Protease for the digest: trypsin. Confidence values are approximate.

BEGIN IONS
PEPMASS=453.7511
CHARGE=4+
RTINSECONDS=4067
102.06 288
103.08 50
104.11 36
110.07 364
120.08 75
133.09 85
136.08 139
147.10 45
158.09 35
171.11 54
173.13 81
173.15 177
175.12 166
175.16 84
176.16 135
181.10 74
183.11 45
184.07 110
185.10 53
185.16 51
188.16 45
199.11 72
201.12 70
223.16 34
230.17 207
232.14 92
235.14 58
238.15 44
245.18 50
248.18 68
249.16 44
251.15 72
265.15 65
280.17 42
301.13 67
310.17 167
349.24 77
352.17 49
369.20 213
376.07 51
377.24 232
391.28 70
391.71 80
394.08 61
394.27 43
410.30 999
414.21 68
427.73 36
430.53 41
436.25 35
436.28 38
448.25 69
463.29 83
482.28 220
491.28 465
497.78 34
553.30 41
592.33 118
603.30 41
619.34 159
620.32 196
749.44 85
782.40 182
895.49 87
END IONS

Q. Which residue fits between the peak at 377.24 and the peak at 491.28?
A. Taking the difference yields 114.04, in agreement with asparagine (N), residue mass 114.04.

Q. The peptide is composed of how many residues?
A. Peptide length = 13 residues.

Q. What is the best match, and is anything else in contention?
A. [TMT6plex]-FNEPTVLYHLHGR (99%)

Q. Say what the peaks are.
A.
ion	m/z
b2+	491.28
Imm-H	110.07
Imm-E	102.06
b1+	377.24
y4+	482.28
y3+	369.20
intact tag	230.17
b3+	620.32
y6+	782.40
y5++	310.17
y1+	175.12
y5+	619.34
Imm-Y	136.08
a3+	592.33
y2+	232.14
y7+	895.49
a2+	463.29
internal TV-CO	173.13
y6++	391.71
a1+	349.24
Imm-F	120.08
internal PT-H2O	181.10
internal HL	251.15
internal PT	199.11
internal TV	201.12
y7++	448.25
internal LYH	414.21
internal YH	301.13
internal PT-CO	171.11
y3++	185.10
y3-NH3+	352.17
internal TV-H2O	183.11
b3-NH3+	603.30
y1-NH3+	158.09
y8++	497.78
internal HL-CO	223.16